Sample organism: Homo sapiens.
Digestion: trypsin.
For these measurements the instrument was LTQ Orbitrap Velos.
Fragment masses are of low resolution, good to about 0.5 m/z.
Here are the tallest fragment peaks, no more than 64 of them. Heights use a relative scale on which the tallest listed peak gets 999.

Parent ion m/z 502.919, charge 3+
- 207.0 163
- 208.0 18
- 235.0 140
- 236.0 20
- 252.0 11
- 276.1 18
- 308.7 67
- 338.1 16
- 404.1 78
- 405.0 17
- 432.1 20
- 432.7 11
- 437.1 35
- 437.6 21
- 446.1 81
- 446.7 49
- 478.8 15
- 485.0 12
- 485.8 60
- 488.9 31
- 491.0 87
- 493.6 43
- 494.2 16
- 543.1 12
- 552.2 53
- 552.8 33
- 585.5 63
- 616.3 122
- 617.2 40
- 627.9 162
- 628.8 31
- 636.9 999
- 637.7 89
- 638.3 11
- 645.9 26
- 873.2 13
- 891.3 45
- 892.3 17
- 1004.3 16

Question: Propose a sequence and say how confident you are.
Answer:
* SFCTDHTVLVQTR [very strong, 99%]

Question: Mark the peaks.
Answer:
- a(2), 207.0
- b(2), 235.0
- y(5)^2+, 308.7
- y(3), 404.1
- y(3) isotope, 405.0
- b(8)-H2O^2+, 437.1
- b(8)^2+, 446.1
- b(9)-H2O^2+, 493.6
- b(10)^2+, 552.2
- y(10)^2+, 585.5
- y(5), 616.3
- y(5) isotope, 617.2
- y(11)-H2O^2+, 627.9
- y(11)^2+, 636.9
- b(8), 891.3
- b(8) isotope, 892.3

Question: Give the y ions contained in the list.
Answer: y3, y5, y10 and y11.

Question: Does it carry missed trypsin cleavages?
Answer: None present.

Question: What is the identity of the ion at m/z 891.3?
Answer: The ion observed at m/z 891.3 is b(8). It represents the first 8 residues (SFCTDHTV), charge 1+.